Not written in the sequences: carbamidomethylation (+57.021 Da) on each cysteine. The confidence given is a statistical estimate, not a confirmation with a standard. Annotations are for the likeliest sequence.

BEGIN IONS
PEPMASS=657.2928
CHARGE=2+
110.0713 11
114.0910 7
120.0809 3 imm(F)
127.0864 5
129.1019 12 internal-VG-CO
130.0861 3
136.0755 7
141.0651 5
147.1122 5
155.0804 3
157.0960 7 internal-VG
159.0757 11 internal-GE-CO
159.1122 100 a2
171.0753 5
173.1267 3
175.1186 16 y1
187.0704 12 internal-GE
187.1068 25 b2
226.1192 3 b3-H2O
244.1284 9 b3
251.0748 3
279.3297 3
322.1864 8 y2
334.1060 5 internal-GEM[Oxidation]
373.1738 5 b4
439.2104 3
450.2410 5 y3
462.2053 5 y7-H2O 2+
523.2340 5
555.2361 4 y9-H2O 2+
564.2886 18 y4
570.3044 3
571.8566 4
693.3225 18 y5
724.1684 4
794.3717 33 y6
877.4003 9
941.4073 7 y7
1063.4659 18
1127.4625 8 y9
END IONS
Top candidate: SVGEM[Oxidation]TENQFR (99%)
PTMs: oxidation on M5 | Formula: C53H84N16O21S | Calculated monoisotopic mass: 1312.5718 Da | Mass error: -0.5 ppm | Matched intensity: 75% | Cleavages seen: 9 of 10

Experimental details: Digestion protease: trypsin. The measurements were made on Q Exactive. Note that fragments of known charge are reported as if singly charged.